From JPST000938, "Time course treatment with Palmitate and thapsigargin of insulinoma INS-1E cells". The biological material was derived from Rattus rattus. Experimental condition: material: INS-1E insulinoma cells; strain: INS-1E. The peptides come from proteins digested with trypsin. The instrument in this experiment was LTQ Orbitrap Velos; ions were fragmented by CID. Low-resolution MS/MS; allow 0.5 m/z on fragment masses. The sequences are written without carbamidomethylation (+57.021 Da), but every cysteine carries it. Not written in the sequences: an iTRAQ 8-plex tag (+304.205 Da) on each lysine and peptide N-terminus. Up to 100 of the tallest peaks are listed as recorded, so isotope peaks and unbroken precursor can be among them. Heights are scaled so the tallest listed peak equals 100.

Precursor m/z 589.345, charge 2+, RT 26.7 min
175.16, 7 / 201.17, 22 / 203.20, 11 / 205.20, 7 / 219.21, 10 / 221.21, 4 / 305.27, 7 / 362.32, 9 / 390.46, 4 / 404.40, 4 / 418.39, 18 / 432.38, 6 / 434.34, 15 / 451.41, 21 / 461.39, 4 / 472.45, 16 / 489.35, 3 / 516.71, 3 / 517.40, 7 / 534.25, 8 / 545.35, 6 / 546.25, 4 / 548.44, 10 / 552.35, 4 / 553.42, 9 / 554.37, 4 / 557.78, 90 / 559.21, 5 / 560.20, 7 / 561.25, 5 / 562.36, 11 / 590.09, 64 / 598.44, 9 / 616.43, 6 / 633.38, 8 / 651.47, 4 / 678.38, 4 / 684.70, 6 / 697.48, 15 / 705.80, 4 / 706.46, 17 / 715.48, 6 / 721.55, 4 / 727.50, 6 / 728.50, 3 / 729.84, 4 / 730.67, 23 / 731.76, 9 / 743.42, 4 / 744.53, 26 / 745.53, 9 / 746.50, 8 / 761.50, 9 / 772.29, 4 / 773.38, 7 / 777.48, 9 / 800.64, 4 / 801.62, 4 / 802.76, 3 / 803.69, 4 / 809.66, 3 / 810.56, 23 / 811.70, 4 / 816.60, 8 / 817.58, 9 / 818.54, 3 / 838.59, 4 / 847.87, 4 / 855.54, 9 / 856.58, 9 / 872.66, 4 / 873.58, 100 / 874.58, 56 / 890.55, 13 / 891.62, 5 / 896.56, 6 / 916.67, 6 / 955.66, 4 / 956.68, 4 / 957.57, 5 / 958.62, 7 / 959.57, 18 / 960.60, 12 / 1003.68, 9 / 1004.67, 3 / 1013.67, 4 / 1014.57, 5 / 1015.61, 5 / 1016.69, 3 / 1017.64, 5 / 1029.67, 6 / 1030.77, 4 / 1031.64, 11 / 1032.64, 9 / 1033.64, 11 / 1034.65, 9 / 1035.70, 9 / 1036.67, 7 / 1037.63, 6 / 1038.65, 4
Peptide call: EQALAVSR (0.90)
Modifications: only the fixed ones
Molecular formula: C43[13C]7H88N15[15N]O16
Cleavages seen: 7 of 7
Precursor neutral mass: 1176.675 Da
Stretches of unproven order: none
Peak assignments:
175.16 y1
432.38 y4
434.34 b1
562.36 b2
598.44 y6-H2O
633.38 b3
727.50 y7-NH3
744.53 y7
745.53 y7 iso1
817.58 b5
818.54 b5 iso1
916.67 b6
1003.68 b7
1004.67 b7 iso1